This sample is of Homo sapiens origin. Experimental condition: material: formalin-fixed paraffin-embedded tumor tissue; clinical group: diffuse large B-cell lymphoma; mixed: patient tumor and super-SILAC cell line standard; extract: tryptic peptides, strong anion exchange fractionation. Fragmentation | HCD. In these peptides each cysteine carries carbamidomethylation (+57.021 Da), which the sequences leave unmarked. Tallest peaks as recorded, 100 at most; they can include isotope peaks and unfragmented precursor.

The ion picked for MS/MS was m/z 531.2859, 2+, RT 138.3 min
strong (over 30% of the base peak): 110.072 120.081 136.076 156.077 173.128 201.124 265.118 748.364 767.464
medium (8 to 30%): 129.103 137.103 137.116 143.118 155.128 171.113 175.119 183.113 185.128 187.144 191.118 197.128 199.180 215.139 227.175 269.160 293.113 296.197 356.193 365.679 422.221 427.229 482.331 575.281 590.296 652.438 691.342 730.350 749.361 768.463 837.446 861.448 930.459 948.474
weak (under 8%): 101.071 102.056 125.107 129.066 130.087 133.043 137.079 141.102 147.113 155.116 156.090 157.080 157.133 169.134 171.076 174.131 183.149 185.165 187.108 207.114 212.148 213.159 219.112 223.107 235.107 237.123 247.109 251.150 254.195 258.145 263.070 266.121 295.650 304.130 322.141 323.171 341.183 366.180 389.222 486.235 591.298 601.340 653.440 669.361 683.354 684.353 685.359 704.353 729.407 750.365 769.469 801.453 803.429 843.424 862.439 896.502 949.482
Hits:
* LSLGTYASLH | secure
Modified residues: none
Chemical formula: C48H76N12O15
Mass error: +1.8 ppm
Explained intensity: 58%
Protein's organism: Homo sapiens
Fragment annotation: 156.077: y1; 269.160: y2; 356.193: y3; 427.229: y4; 590.296: y5; 295.650: y5^2; 691.342: y6; 748.364: y7; 861.448: y8; 948.474: y9; 201.124: b2; 251.150: y2-18; 730.350: y7-18; 365.679: y7-18^2; 422.221: y8-18^2; 183.113: b2-18; 296.197: b3-18; 173.128: a2; 143.118: int(LG-28); 171.113: int(LG); 207.114: int(YA-28); 235.107: int(YA); 237.123: int(TY-28); 247.109: int(TY-18); 258.145: int(SLG); 265.118: int(TY); 304.130: int(GTY-18); 322.141: int(GTY); 110.072: imm H; 136.076: imm Y; 137.079: imm Y 13C; 157.080: y1 13C; 174.131: a2 13C; 266.121: int(TY) 13C; 366.180: y7-18^2 13C; 591.298: y5 13C; 749.361: y7 13C; 750.365: y7 13C2; 949.482: y9 13C